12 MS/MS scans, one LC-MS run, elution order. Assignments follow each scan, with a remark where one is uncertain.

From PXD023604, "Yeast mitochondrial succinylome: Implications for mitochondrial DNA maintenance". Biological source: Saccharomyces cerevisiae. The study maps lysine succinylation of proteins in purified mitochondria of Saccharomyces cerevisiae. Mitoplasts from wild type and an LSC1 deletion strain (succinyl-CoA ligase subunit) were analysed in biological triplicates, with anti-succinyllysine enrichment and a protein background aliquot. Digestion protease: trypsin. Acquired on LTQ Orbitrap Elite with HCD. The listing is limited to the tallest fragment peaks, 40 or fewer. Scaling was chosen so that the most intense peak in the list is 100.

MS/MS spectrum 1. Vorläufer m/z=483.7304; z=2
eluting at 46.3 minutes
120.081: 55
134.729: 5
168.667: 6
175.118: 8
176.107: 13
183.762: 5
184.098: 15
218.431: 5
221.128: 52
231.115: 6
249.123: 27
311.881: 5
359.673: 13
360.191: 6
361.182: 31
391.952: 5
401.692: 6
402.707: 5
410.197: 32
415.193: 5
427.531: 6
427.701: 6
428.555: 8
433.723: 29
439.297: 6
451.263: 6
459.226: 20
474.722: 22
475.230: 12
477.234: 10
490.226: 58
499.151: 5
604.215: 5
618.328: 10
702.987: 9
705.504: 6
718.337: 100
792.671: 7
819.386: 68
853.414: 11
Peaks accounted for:
175.118	y1 +R
361.182	y3 +GE
490.226	y4 +E
718.337	y5 +K(+100.02)
359.673	y5 2+
819.386	y6 +T
410.197	y6 2+
249.123	b2 +FT
477.234	b3 +K(+100.02)
231.115	b2-H2O
459.226	b3-H2O
221.128	a2
474.722	precursor-H2O 2+
120.081	immonium F
Peptide call: FTK(+100.02)EGER (probable, 90%)

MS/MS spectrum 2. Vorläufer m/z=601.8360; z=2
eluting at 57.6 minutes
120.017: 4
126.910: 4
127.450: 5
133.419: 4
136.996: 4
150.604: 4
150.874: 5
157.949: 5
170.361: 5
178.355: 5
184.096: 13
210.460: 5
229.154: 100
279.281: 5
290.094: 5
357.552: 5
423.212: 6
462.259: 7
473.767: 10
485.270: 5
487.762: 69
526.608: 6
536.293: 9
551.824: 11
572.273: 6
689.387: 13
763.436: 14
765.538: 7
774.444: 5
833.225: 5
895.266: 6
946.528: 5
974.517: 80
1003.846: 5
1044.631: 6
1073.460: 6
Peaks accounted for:
229.154	y2 +PI
462.259	b4
689.387	b6 +QV
974.517	b8 +GK(+100.02)
487.762	b8 2+
536.293	b9 2+ +P
946.528	a8
Peptide call: RAPHQVGK(+100.02)PI (possible, 40%); anything else (possible, 60%)

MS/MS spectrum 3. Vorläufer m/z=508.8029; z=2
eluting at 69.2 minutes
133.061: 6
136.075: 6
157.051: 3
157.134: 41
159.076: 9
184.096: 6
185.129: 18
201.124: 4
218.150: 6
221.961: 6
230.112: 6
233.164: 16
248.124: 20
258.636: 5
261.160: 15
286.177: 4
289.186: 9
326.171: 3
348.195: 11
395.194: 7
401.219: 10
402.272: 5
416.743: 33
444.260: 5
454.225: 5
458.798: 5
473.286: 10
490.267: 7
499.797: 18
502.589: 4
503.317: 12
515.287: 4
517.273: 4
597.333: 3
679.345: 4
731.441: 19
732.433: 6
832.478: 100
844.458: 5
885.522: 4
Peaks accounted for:
218.150	y2 +AK
289.186	y3 +A
402.272	y4 +L
503.317	y5 +T
832.478	y7 +TK(+100.02)
416.743	y7 2+
473.286	y8 2+ +I
185.129	b2 +AI
286.177	b3 +T
201.124	y2-NH3
157.134	a2
499.797	precursor-H2O 2+
Peptide call: AITK(+100.02)TLAAK (probable, 90%)

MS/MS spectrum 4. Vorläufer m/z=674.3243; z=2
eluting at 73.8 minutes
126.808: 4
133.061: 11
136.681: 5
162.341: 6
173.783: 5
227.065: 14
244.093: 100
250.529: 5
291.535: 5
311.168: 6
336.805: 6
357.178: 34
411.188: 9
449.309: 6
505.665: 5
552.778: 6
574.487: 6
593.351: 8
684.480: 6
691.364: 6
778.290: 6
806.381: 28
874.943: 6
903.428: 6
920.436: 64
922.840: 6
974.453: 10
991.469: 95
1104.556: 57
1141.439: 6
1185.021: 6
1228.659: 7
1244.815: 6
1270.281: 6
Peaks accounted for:
691.364	y6
920.436	y8 +ND
991.469	y9 +A
1104.556	y10 +L
552.778	y10 2+
244.093	b2 +DQ
357.178	b3 +L
974.453	y9-NH3
227.065	b2-NH3
411.188	b4-NH3
Peptide call: DQLANDTENSIK (possible, 45%); DQLANDTENSLK (possible, 45%)
These differ only by I and L, which have the same mass.

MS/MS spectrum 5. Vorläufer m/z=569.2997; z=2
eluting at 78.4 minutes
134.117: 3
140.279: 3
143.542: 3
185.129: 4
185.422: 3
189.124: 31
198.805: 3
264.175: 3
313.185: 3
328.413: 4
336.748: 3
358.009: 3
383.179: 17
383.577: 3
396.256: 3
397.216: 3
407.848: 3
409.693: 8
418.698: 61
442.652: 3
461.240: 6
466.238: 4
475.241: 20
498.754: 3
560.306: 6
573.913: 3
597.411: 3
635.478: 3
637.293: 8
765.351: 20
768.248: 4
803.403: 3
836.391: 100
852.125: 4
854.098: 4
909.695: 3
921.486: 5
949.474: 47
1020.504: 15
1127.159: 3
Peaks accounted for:
189.124	y2 +AV
637.293	b5
765.351	b6 +Q
383.179	b6 2+
836.391	b7 +A
418.698	b7 2+
949.474	b8 +L
475.241	b8 2+
1020.504	b9 +A
409.693	b7-H2O 2+
466.238	b8-H2O 2+
185.129	int(AL)
313.185	int(QAL)
Peptide call: AHEK(+100.02)AQALAV (probable, 90%)

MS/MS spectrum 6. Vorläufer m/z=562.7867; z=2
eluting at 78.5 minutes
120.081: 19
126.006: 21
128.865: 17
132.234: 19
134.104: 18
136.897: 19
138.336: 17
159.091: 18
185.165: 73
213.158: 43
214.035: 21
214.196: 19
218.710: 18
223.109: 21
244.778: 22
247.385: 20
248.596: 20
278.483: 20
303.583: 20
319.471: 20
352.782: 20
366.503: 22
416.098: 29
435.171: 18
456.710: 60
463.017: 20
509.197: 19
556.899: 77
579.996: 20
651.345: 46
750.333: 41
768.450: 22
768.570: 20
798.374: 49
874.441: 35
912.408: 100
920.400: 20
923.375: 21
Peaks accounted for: no assignments
Peptide call: no peptide assigned

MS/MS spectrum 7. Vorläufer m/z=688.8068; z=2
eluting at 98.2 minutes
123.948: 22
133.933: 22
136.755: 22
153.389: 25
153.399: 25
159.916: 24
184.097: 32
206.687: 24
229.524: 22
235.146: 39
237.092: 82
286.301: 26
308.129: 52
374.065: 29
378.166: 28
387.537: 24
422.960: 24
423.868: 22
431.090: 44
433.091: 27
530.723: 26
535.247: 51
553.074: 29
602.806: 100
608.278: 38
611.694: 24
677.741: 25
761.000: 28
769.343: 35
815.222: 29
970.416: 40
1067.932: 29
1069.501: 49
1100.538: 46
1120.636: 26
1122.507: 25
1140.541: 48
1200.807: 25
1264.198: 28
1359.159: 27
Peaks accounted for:
237.092	y2 +M(+15.99)A
308.129	y3 +A
608.278	y7
378.166	b3 +VYD
769.343	b5 +YK(+100.02)
970.416	b8 +GSG
1069.501	b9 +V
535.247	b9 2+
1140.541	b10 +A
1122.507	b10-H2O
235.146	a2
Peptide call: VYDYK(+100.02)GSGVAM(+15.99)A (possible, 40%); anything else (possible, 60%)

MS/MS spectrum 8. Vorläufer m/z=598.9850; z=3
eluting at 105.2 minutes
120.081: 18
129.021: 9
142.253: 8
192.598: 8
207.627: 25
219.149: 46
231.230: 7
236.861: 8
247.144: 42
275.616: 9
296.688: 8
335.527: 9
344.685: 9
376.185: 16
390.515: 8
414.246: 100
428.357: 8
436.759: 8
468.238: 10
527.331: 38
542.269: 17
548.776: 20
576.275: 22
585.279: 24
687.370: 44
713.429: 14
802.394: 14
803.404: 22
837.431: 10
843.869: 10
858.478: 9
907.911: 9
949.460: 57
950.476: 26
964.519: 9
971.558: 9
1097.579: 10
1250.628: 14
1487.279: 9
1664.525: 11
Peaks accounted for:
414.246	y4
207.627	y4 2+
527.331	y5 +L
713.429	y7 +SV
376.185	b2 +FK(+100.02)
585.279	b9 2+
468.238	b7-H2O 2+
576.275	b9-H2O 2+
120.081	immonium F
Peptide call: FK(+100.02)PHELTESVLPAAR (possible, 40%); anything else (possible, 60%)

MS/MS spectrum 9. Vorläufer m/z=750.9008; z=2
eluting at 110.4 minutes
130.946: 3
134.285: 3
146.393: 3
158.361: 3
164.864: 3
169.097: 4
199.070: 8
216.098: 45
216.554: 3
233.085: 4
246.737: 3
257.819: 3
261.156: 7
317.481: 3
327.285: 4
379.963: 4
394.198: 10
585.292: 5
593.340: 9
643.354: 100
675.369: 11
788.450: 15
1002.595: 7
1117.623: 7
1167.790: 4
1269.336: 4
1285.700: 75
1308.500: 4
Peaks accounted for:
261.156	y2 +NK
675.369	y5 +SK(+100.02)V
788.450	y6 +L
1285.700	y11
643.354	y11 2+
216.098	b2 +SQ
199.070	b2-NH3
169.097	int(PA)
Peptide call: SQPADTLLSK(+100.02)VNK (probable, 85%); anything else (unlikely, 15%)

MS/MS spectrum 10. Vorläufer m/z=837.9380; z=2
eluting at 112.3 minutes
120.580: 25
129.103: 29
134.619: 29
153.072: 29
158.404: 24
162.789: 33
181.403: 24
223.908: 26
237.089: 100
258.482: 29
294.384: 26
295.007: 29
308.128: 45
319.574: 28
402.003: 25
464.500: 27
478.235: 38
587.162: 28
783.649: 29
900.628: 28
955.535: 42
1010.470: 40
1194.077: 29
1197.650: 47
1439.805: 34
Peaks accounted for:
237.089	y2 +M(+15.99)A
308.128	y3 +A
478.235	y5 +GL
955.535	b9
1197.650	b12 +NGA
Peptide call: LKGNIGC(+57.02)LVNGAGLAM(+15.99)A (probable, 85%); anything else (unlikely, 15%)

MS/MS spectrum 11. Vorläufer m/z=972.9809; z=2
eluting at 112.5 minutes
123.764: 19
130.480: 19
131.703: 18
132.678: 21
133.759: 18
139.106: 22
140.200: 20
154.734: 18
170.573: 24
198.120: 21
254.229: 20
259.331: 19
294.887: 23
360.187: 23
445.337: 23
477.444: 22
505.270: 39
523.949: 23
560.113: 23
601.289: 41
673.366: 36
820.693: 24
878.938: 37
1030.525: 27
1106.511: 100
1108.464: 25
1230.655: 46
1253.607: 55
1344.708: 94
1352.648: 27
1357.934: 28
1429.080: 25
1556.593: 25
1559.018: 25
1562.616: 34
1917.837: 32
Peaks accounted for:
1106.511	y10
1253.607	y11 +F
1352.648	y12 +V
505.270	b3 +YLK(+100.02)
673.366	b5-H2O
Peptide call: YLK(+100.02)SVFPETDSTVETK selected as M+1 (possible, 40%); anything else (possible, 60%)

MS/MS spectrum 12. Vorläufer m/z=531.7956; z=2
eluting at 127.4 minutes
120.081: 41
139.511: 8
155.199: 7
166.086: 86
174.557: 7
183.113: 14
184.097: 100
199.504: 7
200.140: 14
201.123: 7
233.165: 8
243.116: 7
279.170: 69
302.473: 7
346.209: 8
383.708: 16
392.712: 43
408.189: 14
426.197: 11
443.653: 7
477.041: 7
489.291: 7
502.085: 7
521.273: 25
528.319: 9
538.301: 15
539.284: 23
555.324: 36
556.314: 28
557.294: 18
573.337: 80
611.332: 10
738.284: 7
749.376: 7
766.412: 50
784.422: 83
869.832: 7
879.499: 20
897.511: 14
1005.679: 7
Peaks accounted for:
166.086	y1 +F
279.170	y2 +L
556.314	b6
784.422	b7 +K(+100.02)
392.712	b7 2+
897.511	b8 +L
426.197	b5-NH3
538.301	b6-H2O
539.284	b6-NH3
766.412	b7-H2O
383.708	b7-H2O 2+
879.499	b8-H2O
200.140	a2
528.319	a6
183.113	int(SL-H2O)
201.123	int(SL)
120.081	immonium F
Peptide call: QVAGSLK(+100.02)LF (possible, 40%); anything else (possible, 60%)